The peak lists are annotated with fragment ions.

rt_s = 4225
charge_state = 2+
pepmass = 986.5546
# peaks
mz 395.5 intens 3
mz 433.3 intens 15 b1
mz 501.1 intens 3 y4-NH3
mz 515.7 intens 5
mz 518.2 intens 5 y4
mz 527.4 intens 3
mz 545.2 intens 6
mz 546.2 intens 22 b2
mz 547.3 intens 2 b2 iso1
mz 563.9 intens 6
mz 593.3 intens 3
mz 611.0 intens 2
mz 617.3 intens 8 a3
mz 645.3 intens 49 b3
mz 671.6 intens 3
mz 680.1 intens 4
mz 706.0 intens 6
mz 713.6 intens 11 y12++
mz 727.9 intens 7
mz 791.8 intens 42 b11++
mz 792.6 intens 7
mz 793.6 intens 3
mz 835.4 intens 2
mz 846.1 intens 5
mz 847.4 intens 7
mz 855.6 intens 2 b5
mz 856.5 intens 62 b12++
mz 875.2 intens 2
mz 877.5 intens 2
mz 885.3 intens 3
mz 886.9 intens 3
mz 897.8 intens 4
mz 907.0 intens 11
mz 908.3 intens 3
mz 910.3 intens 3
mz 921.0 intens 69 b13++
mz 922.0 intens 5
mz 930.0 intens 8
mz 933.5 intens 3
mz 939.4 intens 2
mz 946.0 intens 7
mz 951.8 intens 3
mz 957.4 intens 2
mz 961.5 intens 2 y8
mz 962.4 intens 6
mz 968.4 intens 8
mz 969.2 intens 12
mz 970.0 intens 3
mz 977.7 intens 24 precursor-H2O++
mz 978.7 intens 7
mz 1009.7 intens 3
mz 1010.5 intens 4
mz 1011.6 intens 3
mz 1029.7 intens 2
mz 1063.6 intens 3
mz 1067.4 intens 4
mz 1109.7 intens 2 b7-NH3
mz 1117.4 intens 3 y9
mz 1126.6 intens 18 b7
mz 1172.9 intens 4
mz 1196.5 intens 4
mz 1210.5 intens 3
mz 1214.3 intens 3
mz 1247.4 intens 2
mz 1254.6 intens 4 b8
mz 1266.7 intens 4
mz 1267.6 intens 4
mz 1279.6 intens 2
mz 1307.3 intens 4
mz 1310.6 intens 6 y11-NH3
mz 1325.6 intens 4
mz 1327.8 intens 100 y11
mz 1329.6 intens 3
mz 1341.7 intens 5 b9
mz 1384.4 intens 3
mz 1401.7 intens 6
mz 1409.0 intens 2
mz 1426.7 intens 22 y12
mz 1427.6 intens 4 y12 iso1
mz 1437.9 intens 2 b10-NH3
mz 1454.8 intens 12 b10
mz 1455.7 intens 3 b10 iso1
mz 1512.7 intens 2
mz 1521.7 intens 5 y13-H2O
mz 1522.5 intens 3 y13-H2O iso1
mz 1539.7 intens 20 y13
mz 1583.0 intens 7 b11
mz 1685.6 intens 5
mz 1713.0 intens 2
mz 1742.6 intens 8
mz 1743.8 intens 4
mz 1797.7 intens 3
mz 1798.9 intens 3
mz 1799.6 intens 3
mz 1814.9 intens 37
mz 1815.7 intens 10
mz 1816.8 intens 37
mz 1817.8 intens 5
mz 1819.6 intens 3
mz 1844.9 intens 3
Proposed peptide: (tmtpro)-QLVPIRDQSLQEEL
Certainty: high, 99%
PTMs: a TMTpro tag on the N-terminus
Error: -0.8 ppm
Share of listed intensity explained: 59%
From protein: Alpha-actinin-2 (ACTN2, P35609)
Protein positions: 616-629
Taxon: Homo sapiens
Termini: one end was not made by the enzyme

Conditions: The sample derives from Homo sapiens. The protein sample was treated with trypsin for digestion. Instrument: Orbitrap Fusion Lumos; fragmentation: CID. Fragment m/z values are accurate only to about 0.5.